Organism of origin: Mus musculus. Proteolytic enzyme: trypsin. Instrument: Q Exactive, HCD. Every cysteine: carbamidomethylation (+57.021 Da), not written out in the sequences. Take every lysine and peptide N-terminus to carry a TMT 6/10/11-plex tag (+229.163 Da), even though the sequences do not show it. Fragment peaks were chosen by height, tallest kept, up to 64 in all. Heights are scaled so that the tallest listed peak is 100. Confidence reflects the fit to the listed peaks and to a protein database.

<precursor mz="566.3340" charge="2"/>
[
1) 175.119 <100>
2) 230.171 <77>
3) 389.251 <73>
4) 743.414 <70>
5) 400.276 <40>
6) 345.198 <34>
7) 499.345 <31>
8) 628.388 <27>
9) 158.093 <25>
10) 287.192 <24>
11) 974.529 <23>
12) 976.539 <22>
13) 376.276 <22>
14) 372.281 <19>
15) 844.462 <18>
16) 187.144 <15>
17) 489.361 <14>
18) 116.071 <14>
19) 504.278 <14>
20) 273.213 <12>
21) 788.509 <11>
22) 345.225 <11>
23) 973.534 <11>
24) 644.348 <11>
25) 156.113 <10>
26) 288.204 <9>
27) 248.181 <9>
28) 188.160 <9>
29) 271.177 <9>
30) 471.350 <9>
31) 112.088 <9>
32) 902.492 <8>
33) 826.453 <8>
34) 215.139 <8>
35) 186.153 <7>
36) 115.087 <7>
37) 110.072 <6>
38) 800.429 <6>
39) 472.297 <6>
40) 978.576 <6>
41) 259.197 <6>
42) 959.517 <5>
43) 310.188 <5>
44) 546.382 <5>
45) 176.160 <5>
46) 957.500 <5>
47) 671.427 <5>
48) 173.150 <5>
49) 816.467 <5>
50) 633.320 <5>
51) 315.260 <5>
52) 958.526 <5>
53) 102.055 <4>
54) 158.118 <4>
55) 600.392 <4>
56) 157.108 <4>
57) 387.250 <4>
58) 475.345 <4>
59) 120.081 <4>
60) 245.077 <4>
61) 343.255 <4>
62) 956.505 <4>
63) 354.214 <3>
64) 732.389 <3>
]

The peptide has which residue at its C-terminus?
Arginine, R.

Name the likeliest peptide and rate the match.
GLVEDTLR (very strong)

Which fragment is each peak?
* 102.055 = imm(E)
* 112.088 = imm(R-NH3)
* 157.108 = y1-H2O+
* 158.093 = y1-NH3+
* 175.119 = y1+
* 187.144 = internal-TL-CO
* 215.139 = internal-TL
* 230.171 = cleaved tag
* 245.077 = internal-ED
* 259.197 = a1+
* 271.177 = y2-NH3+
* 287.192 = b1+
* 288.204 = y2+
* 372.281 = a2+
* 389.251 = y3+
* 400.276 = b2+
* 471.350 = a3+
* 499.345 = b3+
* 504.278 = y4+
* 600.392 = a4+
* 628.388 = b4+
* 633.320 = y5+
* 732.389 = y6+
* 743.414 = b5+
* 816.467 = a6+
* 826.453 = b6-H2O+
* 844.462 = b6+

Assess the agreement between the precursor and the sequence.
The mass error is +3.2 ppm, as the calculated m/z is 566.3322.